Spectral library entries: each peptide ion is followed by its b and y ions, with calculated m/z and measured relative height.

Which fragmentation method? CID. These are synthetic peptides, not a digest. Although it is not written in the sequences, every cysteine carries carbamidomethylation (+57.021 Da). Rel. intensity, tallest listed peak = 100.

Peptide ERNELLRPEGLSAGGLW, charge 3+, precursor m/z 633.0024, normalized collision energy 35
    [200.601,1] = b3 2+
    [205.097,4] = y1
    [286.151,1] = b2
    [318.181,1] = y2
    [375.203,1] = y3
    [378.206,1] = b6 2+
    [400.194,1] = b3
    [432.224,1] = y4
    [456.257,1] = b7 2+
    [503.261,1] = y5
    [529.237,1] = b4
    [569.304,1] = b9 2+
    [590.293,1] = y6
    [597.815,1] = b10 2+
    [642.321,1] = b5
    [654.357,5] = b11 2+
    [684.885,1] = y13 2+
    [697.873,2] = b12 2+
    [703.377,1] = y7
    [733.392,4] = b13 2+
    [749.407,1] = y14 2+
    [755.405,1] = b6
    [760.399,1] = y8
    [761.902,1] = b14 2+
    [790.413,15] = b15 2+
    [806.428,1] = y15 2+
    [846.955,100] = b16 2+
    [884.479,1] = y16 2+
    [889.441,1] = y9
    [911.506,1] = b7
    [986.494,1] = y10
    [1008.559,1] = b8
    [1142.595,1] = y11
    [1368.763,1] = y13

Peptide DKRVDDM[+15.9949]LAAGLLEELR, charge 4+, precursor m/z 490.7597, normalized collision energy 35
    [175.119,2] = y1
    [205.447,1] = b5 3+
    [209.126,1] = y3 2+
    [244.129,1] = b2
    [250.153,1] = b4 2+
    [273.648,2] = y4 2+
    [288.203,3] = y2
    [307.666,1] = b5 2+
    [330.190,18] = y5 2+
    [330.496,18] = b8 3+
    [354.175,1] = b9 3+
    [365.180,1] = b6 2+
    [377.854,1] = b10 3+
    [386.732,1] = y6 2+
    [396.861,1] = b11 3+
    [400.230,1] = b3
    [415.243,1] = y7 2+
    [417.246,11] = y3
    [434.555,6] = b12 3+
    [438.698,1] = b7 2+
    [450.761,1] = y8 2+
    [495.240,1] = b8 2+
    [499.299,1] = b4
    [530.758,1] = b9 2+
    [546.288,35] = y4
    [558.279,1] = b15 3+
    [566.277,2] = b10 2+
    [572.970,1] = y15 3+
    [594.788,17] = b11 2+
    [614.326,1] = b5
    [615.668,1] = y16 3+
    [616.339,1] = y11 2+
    [651.330,100] = b12 2+
    [659.372,9] = y5
    [673.853,1] = y12 2+
    [707.872,18] = b13 2+
    [729.353,1] = b6
    [731.366,1] = y13 2+
    [772.393,2] = b14 2+
    [772.456,2] = y6
    [829.478,1] = y7
    [836.914,1] = b15 2+
    [858.951,1] = y15 2+
    [876.388,1] = b7
    [893.456,1] = b16 2+
    [900.515,1] = y8
    [971.552,1] = y9
    [989.472,1] = b8
    [1060.509,1] = b9
    [1188.568,1] = b11

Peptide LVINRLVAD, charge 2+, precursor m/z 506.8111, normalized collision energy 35
    [134.045,1] = y1
    [205.082,43] = y2
    [213.160,25] = b2
    [287.171,1] = y5 2+
    [298.698,1] = b5 2+
    [304.150,5] = y3
    [326.244,5] = b3
    [344.193,1] = y6 2+
    [355.240,2] = b6 2+
    [400.735,16] = y7 2+
    [404.774,11] = b7 2+
    [417.234,5] = y4
    [440.287,47] = b4
    [440.292,47] = b8 2+
    [450.269,2] = y8 2+
    [573.336,3] = y5
    [596.388,8] = b5
    [687.378,15] = y6
    [709.472,18] = b6
    [800.462,65] = y7
    [808.540,100] = b7
    [879.577,6] = b8
    [899.531,1] = y8